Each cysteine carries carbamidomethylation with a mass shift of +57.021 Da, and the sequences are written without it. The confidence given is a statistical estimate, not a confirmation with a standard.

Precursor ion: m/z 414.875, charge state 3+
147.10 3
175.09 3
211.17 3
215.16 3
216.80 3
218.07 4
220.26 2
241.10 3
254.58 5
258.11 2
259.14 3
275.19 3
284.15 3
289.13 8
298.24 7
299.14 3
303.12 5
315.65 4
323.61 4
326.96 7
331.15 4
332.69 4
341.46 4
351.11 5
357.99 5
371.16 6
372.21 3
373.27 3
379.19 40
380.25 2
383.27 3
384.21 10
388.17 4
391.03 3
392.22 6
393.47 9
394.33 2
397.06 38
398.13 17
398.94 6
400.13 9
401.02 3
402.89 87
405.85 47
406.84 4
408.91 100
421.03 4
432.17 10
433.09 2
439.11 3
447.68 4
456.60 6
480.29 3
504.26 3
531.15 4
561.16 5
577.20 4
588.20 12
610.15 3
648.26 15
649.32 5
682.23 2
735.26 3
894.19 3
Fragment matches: precursor-H2O+++ at 408.91, b7++ at 405.85, b7-H2O++ at 397.06, y6 at 648.26, y4 at 432.17, y5 at 561.16, y6 isotope at 649.32, b3 at 421.03, y3 at 331.15, y2 at 218.07, b2 at 284.15, y7 at 735.26, y1 at 147.10, b6 at 682.23, y4 isotope at 433.09
Top hit: [Delta:H(2)C(2)]-AWHSSSETIAK (confidence 80%)

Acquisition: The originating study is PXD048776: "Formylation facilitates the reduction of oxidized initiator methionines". Organism(s): Escherichia coli. The sample: method: C18 nanoLC, Orbitrap Fusion Lumos, positive mode, DDA CID. Peptides were produced with trypsin as the protease. Tandem mass spectra were obtained by CID. Fragment tolerance: 0.5 m/z.